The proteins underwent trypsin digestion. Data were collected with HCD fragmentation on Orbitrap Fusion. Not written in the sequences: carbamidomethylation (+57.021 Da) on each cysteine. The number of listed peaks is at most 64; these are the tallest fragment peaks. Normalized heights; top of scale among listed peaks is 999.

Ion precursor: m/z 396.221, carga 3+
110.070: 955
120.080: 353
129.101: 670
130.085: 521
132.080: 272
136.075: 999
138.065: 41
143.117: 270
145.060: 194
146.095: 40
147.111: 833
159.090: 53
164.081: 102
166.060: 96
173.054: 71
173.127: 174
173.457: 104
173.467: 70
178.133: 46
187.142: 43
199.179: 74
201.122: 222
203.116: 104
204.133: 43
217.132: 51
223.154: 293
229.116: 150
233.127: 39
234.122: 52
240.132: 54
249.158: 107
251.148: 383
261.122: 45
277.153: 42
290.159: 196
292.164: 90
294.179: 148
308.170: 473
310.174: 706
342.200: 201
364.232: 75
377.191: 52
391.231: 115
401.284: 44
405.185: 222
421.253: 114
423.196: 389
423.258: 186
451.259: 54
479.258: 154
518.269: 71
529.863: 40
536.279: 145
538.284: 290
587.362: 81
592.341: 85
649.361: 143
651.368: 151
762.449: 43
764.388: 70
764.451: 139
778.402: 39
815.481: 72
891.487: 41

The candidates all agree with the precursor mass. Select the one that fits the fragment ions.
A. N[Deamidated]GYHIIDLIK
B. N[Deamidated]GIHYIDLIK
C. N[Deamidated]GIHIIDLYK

N[Deamidated]GIHIIDLYK, choice C.

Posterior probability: 98%
Fragment assignments:
ion	m/z
immonium H	110.070
y1-H2O	129.101
y1-NH3	130.085
immonium Y	136.075
a2	145.060
y1	147.111
b2	173.054
ID-CO internal	201.122
IH-CO internal	223.154
ID internal	229.116
LY-CO internal	249.158
IH internal	251.148
LY internal	277.153
y2-H2O	292.164
GIH internal	308.170
y2	310.174
IID internal	342.200
IHI internal	364.232
b4-H2O	405.185
GIHI internal	421.253
b4	423.196
y3	423.258
y7++	451.259
HIID internal	479.258
b5-H2O	518.269
b5	536.279
y4	538.284
b6	649.361
y5	651.368
b7	764.388
y6	764.451